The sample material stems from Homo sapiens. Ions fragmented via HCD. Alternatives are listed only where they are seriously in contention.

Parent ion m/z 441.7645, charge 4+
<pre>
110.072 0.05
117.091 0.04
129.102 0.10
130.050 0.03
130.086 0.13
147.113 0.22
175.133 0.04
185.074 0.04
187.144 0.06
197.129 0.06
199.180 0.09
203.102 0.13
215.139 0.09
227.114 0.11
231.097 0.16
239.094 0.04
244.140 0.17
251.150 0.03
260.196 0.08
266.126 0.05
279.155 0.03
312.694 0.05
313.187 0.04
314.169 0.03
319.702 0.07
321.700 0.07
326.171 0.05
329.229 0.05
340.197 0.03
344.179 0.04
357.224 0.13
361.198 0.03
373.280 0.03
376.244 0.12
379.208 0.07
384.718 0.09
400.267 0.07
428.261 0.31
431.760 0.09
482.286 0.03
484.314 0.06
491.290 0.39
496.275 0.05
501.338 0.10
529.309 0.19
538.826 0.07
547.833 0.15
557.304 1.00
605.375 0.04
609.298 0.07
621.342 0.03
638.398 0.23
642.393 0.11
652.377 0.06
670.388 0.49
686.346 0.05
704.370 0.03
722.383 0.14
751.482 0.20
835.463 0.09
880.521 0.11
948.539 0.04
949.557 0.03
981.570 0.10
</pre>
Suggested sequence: SRIAELLTELHQLIK
Assignment confidence: very strong
Other candidates: n/a
PTMs: none
Molecular formula: C79H138N22O23
Theoretical neutral mass: 1763.0305 Da
Precursor mass error: -0.9 ppm
Matched intensity: 84%
Bonds covered: 13 of 14
Protein match: SAGA-associated factor 29 (SGF29, Q96ES7)
Location: 8-22
Taxon: Homo sapiens
Neutral mass: 1763.029 Da
Annotation: y1 at 147.113; y2 at 260.196; y3 at 373.280; y3^2 at 187.144; y4 at 501.338; y5 at 638.398; y5^2 at 319.702; y6 at 751.482; y6^2 at 376.244; y7 at 880.521; y8 at 981.570; y8^2 at 491.290; y9^2 at 547.833; b2 at 244.140; b3 at 357.224; b4 at 428.261; b5 at 557.304; b5^2 at 279.155; b6 at 670.388; y1-H2O at 129.102; y1-NH3 at 130.086; y4-NH3 at 484.314; y7-H2O^2 at 431.760; y8-H2O^2 at 482.286; y9-H2O^2 at 538.826; b2-NH3 at 227.114; b3-NH3 at 340.197; b6-H2O at 652.377; a3 at 329.229; a4 at 400.267; a5 at 529.309; a6 at 642.393; int LT-H2O at 197.129; int TE-CO at 203.102; int LT at 215.139; int TE at 231.097; int LH at 251.150; int HQ at 266.126; int IAE at 314.169; int LTE-H2O at 326.171; int LTE at 344.179; int LHQ at 379.208; imm. H at 110.072